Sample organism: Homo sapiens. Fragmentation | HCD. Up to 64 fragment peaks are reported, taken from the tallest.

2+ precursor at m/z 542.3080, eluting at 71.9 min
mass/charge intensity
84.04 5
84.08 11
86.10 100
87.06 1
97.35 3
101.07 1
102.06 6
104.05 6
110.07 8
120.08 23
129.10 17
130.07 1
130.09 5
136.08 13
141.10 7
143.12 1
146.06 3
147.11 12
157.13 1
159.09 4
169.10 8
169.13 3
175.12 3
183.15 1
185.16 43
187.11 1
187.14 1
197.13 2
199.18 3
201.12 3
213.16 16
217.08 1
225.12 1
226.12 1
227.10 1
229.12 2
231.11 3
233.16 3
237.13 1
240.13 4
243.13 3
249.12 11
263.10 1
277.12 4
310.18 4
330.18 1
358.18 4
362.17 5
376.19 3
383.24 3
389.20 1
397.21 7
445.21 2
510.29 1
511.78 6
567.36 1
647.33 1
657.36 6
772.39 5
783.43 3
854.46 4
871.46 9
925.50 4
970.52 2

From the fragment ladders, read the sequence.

The neutral mass of the precursor (m/z 542.3080, 2+) is 1082.601 Da.

In the y series, reading runs from the C-terminus and begins at water plus a proton (19.018):
y1 147.11: +128.09 = K
y2 310.18: +163.07 = Y
y3 397.21: +87.03 = S
y4 510.29: +113.08 = L/I
y5 657.36: +147.07 = F
y6 772.39: +115.03 = D
y7 871.46: +99.07 = V
y8 970.52: +99.06 = V
Delta mass, final y ion to intact peptide (MH+): 113.09 = L/I

With a calculated mass of 1082.601 Da, LVVDFLSYK is the matched peptide. Note that the steps do not separate L from I.

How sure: secure, 99%
Matched peaks: 84.08 immonium K-NH3, 86.10 immonium L/I, 120.08 immonium F, 129.10 y1-H2O, 130.09 y1-NH3, 136.08 immonium Y, 147.11 y1, 185.16 a2, 201.12 LS internal, 213.16 b2, 263.10 DF internal, 310.18 y2, 362.17 VDF internal, 376.19 DFL internal, 397.21 y3, 510.29 y4, 657.36 y5, 772.39 y6, 871.46 y7, 970.52 y8